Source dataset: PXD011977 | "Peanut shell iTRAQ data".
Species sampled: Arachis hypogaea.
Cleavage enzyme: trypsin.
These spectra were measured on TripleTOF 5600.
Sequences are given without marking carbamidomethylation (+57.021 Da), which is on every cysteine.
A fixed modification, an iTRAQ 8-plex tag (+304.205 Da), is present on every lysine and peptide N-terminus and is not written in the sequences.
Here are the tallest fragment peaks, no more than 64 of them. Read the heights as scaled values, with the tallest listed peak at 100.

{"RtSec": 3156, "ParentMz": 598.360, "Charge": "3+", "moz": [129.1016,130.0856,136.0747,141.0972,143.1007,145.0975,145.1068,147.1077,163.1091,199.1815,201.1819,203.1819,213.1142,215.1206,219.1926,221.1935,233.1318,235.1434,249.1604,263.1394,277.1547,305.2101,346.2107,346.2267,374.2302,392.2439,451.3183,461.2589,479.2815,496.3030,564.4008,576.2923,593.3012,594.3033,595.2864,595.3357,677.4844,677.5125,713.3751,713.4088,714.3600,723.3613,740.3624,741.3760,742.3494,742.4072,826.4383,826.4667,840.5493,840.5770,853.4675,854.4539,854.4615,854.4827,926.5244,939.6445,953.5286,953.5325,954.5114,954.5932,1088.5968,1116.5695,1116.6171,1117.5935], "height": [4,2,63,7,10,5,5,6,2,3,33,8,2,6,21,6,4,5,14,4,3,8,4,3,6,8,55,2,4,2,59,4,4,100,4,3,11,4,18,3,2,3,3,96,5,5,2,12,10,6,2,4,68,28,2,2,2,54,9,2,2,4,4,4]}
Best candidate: SSDFLVYILK 99%
Modified residues: only the fixed ones; Calculated monoisotopic mass: 1792.0596 Da; Backbone bonds with an ion: 9 of 9
Peak labels:
* 136.0747 = imm Y
* 235.1434 = int VY-28
* 249.1604 = int YI-28
* 263.1394 = int VY
* 277.1547 = int YI
* 305.2101 = intact tag
* 392.2439 = b1
* 451.3183 = y1
* 461.2589 = b2-18
* 479.2815 = b2
* 564.4008 = y2
* 576.2923 = b3-18
* 594.3033 = b3
* 677.4844 = y3
* 713.3751 = a4
* 723.3613 = b4-18
* 741.3760 = b4
* 840.5493 = y4
* 854.4539 = b5
* 953.5286 = b6